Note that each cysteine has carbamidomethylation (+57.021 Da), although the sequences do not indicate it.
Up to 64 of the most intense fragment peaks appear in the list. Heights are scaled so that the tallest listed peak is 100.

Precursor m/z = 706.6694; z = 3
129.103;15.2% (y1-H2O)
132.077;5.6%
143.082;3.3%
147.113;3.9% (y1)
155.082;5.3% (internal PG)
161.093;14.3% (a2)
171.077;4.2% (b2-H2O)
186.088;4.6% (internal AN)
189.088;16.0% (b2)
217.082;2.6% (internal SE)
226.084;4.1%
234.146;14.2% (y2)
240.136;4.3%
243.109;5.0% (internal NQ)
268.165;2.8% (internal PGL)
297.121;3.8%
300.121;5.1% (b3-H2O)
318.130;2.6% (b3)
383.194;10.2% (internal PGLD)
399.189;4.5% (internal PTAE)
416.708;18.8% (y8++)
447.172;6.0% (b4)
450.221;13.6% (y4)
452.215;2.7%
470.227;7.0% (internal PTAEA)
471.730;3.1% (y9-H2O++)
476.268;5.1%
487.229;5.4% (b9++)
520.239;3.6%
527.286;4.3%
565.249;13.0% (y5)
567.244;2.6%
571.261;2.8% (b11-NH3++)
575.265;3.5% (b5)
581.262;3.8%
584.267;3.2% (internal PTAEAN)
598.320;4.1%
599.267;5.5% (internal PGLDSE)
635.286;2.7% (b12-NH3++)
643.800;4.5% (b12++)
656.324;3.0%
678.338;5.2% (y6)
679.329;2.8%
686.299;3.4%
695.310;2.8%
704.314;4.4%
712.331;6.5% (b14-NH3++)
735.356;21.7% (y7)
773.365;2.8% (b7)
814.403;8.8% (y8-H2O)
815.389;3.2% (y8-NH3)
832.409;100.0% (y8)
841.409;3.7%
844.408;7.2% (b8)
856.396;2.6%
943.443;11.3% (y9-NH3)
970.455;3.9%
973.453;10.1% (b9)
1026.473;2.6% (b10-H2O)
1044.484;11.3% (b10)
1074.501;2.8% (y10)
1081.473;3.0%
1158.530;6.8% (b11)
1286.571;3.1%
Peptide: TSEEKPTAEANQPGLDSESK (confidence 99%)
Mass error: +4.9 ppm | Share of listed intensity explained: 83% | Cleavages seen: 16 of 19 | Observed mass: 2116.986 Da | Residues the ladder does not order: T1-S2, P6-T7, S17-E18

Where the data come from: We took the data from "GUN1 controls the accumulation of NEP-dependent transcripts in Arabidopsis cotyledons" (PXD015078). Biological source: Arabidopsis thaliana. Sample details: strain: Col-0; genotype: wild type; material: seedlings (cotyledons); treatment: lincomycin; time: 6 days after sowing; extract: soluble protein fraction. Proteolysis: trypsin. Recorded on Q Exactive.